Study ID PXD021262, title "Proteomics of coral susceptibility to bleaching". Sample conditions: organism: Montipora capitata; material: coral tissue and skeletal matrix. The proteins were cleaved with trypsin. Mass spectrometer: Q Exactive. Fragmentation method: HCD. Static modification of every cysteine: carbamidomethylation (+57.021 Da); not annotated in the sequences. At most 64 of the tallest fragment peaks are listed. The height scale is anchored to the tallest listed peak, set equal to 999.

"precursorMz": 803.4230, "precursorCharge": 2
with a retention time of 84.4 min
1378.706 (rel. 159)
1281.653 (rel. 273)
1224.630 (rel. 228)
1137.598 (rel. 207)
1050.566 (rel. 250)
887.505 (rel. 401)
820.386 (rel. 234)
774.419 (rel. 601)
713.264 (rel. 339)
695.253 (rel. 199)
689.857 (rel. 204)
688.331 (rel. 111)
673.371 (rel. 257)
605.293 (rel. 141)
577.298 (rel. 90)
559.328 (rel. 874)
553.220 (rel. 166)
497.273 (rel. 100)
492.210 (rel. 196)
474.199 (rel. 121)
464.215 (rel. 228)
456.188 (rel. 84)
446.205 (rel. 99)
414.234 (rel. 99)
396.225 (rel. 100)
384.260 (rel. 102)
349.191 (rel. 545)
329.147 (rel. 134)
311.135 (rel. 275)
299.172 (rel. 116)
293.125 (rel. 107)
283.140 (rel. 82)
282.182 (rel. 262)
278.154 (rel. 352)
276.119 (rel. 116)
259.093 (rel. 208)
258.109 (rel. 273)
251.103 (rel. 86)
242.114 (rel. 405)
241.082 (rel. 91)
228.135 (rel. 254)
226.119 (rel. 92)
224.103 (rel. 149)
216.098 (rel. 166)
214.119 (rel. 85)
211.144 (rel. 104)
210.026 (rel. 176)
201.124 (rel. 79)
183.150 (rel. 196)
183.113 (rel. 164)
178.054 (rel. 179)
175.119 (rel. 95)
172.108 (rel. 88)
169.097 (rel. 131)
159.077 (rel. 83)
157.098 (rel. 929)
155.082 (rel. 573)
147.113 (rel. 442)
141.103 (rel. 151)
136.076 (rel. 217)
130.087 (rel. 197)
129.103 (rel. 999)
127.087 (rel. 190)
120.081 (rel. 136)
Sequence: GVAPGSSYLTNPIAMK [0.99]
Modified residues: none
Chemical formula: C71H116N18O22S
Mass error: +5.1 ppm
Intensity explained: 71%
Bond coverage: 13 of 15
Assigned peaks: 129.103 is a(2), 157.098 is b(2), 559.328 is y(5), 774.419 is y(7), 155.082 is int(PG), 349.191 is y(3), 147.113 is y(1), 242.114 is int(PGS), 887.505 is y(8), 278.154 is y(2), 1281.653 is y(12), 282.182 is int(PIA), 673.371 is y(6), 228.135 is b(3), 1050.566 is y(9), 1224.630 is y(11), 136.076 is immonium Y, 1137.598 is y(10), 689.857 is y(13)^2+, 130.087 is y(1)-NH3, 183.150 is int(PI-CO), 492.210 is int(PGSSY), 127.087 is int(PG-CO), 216.098 is int(TN), 1378.706 is y(13), 141.103 is int(AP-CO), 224.103 is int(PGS-H2O), 605.293 is int(PGSSYL), 329.147 is int(PGSS), 169.097 is int(AP), 211.144 is int(PI), 396.225 is int(NPIA), 226.119 is int(APG), 251.103 is int(SY)